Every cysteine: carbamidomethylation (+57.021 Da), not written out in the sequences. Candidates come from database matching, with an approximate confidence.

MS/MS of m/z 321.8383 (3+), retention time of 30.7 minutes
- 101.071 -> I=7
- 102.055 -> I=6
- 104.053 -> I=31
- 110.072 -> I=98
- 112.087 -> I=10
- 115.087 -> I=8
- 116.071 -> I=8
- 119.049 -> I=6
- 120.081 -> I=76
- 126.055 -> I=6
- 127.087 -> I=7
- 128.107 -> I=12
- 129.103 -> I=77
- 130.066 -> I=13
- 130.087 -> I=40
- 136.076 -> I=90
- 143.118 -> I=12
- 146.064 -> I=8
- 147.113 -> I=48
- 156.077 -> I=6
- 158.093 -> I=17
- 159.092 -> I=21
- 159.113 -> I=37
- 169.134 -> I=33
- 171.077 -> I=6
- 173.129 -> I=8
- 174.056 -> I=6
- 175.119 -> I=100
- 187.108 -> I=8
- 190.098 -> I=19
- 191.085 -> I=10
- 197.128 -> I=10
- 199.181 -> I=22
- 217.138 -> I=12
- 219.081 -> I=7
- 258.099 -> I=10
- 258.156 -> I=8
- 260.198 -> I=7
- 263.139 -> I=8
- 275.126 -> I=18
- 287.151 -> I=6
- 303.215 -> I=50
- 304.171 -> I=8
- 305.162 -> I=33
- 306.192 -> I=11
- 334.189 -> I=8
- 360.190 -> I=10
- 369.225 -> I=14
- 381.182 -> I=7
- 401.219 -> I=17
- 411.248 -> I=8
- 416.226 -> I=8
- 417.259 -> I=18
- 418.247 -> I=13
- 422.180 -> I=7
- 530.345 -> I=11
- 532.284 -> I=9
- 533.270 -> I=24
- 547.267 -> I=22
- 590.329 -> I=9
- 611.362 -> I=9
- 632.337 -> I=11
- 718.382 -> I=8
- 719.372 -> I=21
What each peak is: 104.053 [Imm-M], 112.087 [Imm-R-NH3], 158.093 [y1-NH3], 175.119 [y1], 217.138 [a2], 303.215 [y2], 304.171 [a3], 360.190 [y6++], 401.219 [y3-NH3], 418.247 [y3], 533.270 [y4], 632.337 [y5], 719.372 [y6]
ID: LMSVN[Deamidated]DKR [0.90]
Mods: deamidation on N5 | Theoretical neutral mass: 962.4855 Da | Backbone bonds with an ion: 6 of 7 | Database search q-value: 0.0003 | Measured neutral mass: 962.493 Da | Residues the ladder does not order: L1-M2

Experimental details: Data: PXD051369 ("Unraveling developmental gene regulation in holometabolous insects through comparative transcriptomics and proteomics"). The sample originates from Bombyx mori. Recorded for this sample: material: whole animal; time: pupa, day 3 post-pupation; stage: pupa. Proteins were cut into peptides with trypsin. Spectra from Orbitrap Exploris 480, fragmentation method HCD.